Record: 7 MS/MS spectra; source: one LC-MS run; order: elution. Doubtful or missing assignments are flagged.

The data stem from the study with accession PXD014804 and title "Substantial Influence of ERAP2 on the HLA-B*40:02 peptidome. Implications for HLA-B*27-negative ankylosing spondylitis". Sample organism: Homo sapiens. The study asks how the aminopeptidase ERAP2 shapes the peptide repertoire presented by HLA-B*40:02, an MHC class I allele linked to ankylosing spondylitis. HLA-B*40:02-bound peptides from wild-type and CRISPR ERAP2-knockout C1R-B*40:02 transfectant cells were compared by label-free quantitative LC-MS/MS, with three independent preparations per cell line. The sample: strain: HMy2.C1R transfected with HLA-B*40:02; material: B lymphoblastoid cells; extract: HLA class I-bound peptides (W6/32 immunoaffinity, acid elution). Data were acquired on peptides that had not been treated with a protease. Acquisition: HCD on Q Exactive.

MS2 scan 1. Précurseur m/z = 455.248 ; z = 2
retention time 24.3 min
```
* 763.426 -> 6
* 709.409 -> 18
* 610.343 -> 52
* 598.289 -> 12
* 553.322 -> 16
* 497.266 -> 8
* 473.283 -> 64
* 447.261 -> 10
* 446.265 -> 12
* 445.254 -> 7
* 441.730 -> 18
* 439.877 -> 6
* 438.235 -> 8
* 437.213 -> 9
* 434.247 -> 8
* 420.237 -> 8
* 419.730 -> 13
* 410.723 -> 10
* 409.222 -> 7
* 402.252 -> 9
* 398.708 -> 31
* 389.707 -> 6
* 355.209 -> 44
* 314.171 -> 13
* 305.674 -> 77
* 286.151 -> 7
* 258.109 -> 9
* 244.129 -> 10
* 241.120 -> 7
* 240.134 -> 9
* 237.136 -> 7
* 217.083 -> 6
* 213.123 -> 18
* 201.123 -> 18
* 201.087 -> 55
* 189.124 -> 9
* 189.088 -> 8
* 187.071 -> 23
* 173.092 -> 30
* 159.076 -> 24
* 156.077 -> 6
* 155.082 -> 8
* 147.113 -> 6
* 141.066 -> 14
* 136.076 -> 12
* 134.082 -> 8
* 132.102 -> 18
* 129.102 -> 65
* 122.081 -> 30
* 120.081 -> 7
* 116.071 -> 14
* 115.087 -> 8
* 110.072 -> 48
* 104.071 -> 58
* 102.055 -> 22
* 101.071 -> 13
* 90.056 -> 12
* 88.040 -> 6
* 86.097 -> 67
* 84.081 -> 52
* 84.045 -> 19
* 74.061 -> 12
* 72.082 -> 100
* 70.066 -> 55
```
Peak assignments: 132.102 -> y1, 473.283 -> y4, 610.343 -> y5, 305.674 -> y5++, 709.409 -> y6, 355.209 -> y6++, 419.730 -> y7++, 201.087 -> b2, 437.213 -> b4, 410.723 -> y7-H2O++, 173.092 -> a2, 409.222 -> a4, 237.136 -> VH internal, 72.082 -> immonium V, 84.045 -> immonium E-H2O, 86.097 -> immonium L/I, 102.055 -> immonium E, 110.072 -> immonium H
Top candidate: AEVHANRL (confidence 0.95)

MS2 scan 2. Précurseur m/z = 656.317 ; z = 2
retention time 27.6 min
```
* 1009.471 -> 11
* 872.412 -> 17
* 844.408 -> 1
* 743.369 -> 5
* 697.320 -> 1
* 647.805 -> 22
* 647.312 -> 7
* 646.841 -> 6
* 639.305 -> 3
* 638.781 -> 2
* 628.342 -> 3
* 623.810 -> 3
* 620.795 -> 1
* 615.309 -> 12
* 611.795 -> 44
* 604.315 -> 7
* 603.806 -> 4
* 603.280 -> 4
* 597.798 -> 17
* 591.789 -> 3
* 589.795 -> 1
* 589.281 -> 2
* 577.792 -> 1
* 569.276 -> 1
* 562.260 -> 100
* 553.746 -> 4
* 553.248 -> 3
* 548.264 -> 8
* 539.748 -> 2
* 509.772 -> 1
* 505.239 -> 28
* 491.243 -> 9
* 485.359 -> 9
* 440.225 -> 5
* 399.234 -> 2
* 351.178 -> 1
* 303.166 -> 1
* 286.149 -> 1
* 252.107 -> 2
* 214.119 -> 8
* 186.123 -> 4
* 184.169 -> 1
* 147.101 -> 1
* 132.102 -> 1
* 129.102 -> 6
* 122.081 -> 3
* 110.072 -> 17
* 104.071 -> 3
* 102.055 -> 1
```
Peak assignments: 303.166 -> y3, 440.225 -> y4, 697.320 -> y6, 286.149 -> b2, 399.234 -> b3, 615.309 -> b5, 743.369 -> b6, 872.412 -> b7, 1009.471 -> b8, 505.239 -> b8++, 562.260 -> b9++, 611.795 -> b10++, 553.746 -> b9-NH3++, 603.280 -> b10-NH3++, 647.312 -> parent-H2O++, 647.805 -> parent-NH3++, 186.123 -> NV-CO internal, 214.119 -> NV internal, 252.107 -> HN internal, 351.178 -> HNV internal, 102.055 -> immonium E, 110.072 -> immonium H
Top candidate: REITDQEHNVA (confidence 0.98)

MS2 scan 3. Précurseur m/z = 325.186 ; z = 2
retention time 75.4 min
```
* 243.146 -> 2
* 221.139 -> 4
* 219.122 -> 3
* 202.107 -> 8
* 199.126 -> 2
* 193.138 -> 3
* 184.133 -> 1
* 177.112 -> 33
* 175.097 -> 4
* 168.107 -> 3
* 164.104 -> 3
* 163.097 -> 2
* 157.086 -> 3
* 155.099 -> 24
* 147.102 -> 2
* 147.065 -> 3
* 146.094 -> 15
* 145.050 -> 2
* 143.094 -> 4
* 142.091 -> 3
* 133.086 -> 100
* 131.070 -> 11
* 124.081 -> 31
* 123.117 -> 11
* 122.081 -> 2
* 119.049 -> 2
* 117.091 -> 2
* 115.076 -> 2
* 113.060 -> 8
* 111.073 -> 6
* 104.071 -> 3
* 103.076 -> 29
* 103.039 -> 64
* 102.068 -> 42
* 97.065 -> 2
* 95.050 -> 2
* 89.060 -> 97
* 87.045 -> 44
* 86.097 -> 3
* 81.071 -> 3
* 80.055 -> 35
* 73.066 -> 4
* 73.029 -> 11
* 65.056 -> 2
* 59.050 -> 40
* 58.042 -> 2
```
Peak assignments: none
Top candidate: unknown

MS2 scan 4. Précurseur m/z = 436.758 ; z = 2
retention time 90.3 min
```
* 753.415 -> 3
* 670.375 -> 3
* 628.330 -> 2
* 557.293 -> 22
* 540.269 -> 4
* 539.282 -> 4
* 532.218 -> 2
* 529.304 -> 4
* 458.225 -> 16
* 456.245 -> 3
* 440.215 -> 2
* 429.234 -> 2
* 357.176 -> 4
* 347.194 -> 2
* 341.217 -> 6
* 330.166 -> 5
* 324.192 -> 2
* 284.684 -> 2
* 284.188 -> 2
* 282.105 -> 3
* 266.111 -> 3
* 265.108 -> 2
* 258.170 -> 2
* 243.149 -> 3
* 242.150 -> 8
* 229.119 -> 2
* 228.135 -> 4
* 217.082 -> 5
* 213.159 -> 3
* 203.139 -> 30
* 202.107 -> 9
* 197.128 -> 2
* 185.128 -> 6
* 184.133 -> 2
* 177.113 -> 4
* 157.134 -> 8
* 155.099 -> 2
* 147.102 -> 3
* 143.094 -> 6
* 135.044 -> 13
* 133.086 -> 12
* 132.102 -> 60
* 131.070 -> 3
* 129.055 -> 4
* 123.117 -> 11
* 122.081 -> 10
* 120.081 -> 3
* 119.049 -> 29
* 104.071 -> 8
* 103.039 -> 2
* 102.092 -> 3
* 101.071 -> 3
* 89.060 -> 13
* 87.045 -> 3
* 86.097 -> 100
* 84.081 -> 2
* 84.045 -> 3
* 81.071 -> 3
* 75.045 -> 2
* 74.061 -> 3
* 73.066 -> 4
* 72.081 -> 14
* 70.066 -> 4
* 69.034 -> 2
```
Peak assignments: 132.102 -> y1, 203.139 -> y2, 217.082 -> b2, 330.166 -> b3, 458.225 -> b4, 557.293 -> b5, 670.375 -> b6, 185.128 -> y2-H2O, 440.215 -> b4-H2O, 539.282 -> b5-H2O, 540.269 -> b5-NH3, 74.061 -> a1, 213.159 -> VL internal, 228.135 -> QV internal, 229.119 -> DI internal, 242.150 -> IQ internal, 341.217 -> IQV internal, 357.176 -> DIQ internal, 456.245 -> DIQV internal, 72.081 -> immonium V, 84.045 -> immonium Q-NH3, 86.097 -> immonium L/I, 101.071 -> immonium Q
Top candidate: TDIQVLAL (confidence 0.95)

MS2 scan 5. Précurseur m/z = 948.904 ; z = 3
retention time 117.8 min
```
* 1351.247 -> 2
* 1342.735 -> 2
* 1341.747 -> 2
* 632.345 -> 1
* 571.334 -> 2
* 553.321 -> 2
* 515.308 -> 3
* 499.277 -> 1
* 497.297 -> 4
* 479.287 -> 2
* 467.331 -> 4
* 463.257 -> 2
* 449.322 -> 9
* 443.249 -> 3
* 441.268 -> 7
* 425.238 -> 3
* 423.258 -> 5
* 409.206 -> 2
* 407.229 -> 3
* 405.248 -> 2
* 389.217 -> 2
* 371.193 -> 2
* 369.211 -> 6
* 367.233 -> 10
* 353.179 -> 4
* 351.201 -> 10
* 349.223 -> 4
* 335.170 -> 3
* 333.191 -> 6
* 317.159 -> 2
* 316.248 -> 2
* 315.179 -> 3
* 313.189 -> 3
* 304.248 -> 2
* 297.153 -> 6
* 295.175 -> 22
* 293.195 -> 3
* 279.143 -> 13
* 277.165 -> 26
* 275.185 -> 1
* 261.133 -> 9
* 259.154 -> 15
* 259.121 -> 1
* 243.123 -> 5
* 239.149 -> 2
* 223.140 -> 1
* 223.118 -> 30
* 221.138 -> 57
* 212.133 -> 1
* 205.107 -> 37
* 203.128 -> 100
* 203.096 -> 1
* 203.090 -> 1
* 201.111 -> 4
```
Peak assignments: none
Top candidate: unknown

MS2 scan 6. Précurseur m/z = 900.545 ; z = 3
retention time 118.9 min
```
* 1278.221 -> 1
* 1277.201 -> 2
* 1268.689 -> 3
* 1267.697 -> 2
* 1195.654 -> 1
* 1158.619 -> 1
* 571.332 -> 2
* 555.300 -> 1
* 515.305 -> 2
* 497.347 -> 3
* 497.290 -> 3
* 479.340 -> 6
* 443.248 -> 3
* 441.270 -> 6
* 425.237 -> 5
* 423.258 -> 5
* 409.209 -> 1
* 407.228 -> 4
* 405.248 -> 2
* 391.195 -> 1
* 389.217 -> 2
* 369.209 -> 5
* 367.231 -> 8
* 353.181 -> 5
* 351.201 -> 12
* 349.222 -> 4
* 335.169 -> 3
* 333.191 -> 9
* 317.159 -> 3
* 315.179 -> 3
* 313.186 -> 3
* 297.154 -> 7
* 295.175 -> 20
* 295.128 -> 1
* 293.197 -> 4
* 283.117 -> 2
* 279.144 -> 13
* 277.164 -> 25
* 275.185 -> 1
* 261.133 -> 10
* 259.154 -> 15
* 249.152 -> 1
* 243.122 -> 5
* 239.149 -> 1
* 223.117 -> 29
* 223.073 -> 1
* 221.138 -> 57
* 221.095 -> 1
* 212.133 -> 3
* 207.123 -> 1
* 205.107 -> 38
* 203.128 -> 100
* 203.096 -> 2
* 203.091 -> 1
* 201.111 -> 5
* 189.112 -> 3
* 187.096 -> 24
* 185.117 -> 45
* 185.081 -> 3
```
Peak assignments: none
Top candidate: unassigned

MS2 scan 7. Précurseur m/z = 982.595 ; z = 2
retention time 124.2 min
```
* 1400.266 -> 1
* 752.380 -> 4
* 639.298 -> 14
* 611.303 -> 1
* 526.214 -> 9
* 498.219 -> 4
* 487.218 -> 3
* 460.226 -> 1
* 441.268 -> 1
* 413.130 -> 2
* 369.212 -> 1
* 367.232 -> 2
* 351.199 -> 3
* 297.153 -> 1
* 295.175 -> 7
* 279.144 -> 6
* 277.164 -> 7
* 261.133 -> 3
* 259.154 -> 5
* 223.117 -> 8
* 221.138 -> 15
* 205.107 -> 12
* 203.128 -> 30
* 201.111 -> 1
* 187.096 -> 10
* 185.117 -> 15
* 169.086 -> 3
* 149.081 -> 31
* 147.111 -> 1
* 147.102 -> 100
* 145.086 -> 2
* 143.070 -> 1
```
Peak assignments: none
Top candidate: unknown